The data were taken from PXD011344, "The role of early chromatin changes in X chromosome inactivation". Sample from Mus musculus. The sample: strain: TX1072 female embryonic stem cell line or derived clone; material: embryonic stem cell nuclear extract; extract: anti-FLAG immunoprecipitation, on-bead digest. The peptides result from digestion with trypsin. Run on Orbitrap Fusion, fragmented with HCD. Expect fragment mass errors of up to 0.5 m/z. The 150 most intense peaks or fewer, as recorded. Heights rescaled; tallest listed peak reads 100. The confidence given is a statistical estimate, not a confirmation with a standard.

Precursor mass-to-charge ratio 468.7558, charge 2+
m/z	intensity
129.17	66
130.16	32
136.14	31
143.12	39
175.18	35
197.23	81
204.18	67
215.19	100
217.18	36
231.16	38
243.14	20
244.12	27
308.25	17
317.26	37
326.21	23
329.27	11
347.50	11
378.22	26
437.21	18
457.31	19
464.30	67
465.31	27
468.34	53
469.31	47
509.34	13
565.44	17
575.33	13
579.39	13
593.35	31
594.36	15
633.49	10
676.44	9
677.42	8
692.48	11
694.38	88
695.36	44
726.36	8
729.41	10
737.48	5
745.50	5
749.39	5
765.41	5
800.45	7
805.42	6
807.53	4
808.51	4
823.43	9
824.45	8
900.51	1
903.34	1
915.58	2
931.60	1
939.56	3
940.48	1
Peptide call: EITEFLGK (very likely)
Calculated mass: 935.4964 Da; Error: +0.7 ppm; Intensity explained: 48%; Bonds covered: 6 of 7; From protein: Centromere-associated protein E (Cenpe, Q6RT24); Taxon: Mus musculus; Precursor neutral mass: 935.497 Da; Stretches of unproven order: G7-K8
Assigned peaks: a2 (215.19), y6 (694.38), y4 (464.30), y2 (204.18), y1-H2O (129.17), y6 isotope (695.36), y3 (317.26), y5 (593.35), y4 isotope (465.31), b3-H2O (326.21), b2 (243.14), y5 isotope (594.36), y5-H2O (575.33), y6-H2O (676.44), y7 (807.53)